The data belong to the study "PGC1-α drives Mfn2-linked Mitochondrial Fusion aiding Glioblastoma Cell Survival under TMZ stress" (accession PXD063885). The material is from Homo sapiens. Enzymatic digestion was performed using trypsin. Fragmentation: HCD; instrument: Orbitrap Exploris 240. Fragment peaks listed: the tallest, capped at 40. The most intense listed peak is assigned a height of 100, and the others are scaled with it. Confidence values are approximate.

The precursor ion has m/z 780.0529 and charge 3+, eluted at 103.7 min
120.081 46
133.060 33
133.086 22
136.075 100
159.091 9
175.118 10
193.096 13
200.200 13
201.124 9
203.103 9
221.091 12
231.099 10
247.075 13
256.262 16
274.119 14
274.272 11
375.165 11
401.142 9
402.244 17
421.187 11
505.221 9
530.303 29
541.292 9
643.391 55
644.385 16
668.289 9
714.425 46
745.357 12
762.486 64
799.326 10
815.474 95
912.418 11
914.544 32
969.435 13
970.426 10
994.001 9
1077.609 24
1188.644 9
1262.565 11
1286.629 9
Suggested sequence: MDFELYLGYEYVTALQNLR (very strong)
Modifications: none | Molecular formula: C108H160N24O32S | Share of listed intensity explained: 62% | Bond coverage: 12 of 18 | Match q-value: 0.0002 | Protein match: Serotransferrin (TF, Q29443) | Precursor neutral mass: 2337.137 Da
Fragment assignments: 120.081 (imm F); 136.075 (imm Y); 175.118 (y1); 193.096 (int(GY-CO)); 201.124 (int(VT)); 221.091 (int(GY)); 247.075 (b2); 402.244 (y3); 530.303 (y4); 643.391 (y5); 714.425 (y6); 799.326 (b6); 815.474 (y7); 912.418 (b7); 914.544 (y8); 969.435 (b8); 1077.609 (y9); 1188.644 (y10-H2O)